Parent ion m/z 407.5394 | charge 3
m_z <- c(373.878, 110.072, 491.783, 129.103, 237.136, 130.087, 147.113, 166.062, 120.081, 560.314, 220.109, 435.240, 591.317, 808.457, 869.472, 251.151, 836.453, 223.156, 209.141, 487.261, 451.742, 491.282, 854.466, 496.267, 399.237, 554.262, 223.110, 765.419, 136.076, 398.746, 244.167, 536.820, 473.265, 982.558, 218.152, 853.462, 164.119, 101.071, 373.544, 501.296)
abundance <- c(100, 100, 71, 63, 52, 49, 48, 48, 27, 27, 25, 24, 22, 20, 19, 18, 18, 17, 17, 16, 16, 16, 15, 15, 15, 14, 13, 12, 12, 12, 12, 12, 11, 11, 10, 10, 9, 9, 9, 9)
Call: LSYEHPEFAK [fairly high]
Modified residues: none
Chemical formula: C57H81N13O17
Error: +7.4 ppm
Explained intensity: 34%
Bond coverage: 4 of 9
Organism: Acididesulfobacillus acetoxydans
Measured neutral mass: 1219.596 Da
Order taken from the database: S2-H5, P6-F8
Fragment matches: 147.113 (y1 +K) | 218.152 (y2 +A) | 591.317 (y5 +PEF) | 554.262 (y9 2+) | 129.103 (y1-H2O) | 130.087 (y1-NH3) | 110.072 (imm H) | 120.081 (imm F) | 136.076 (imm Y)

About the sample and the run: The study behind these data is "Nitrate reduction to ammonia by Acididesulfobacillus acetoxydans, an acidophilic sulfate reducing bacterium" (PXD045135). organism=Acididesulfobacillus acetoxydans. Recorded for this sample: strain: DSM 29876; material: cells; medium: anoxic basal medium with glycerol and yeast extract; time: mid-exponential phase; treatment: nitrate as electron acceptor (20 mM nitrate). The digestion used trypsin. Instrument and fragmentation method: Orbitrap Exploris 480, HCD.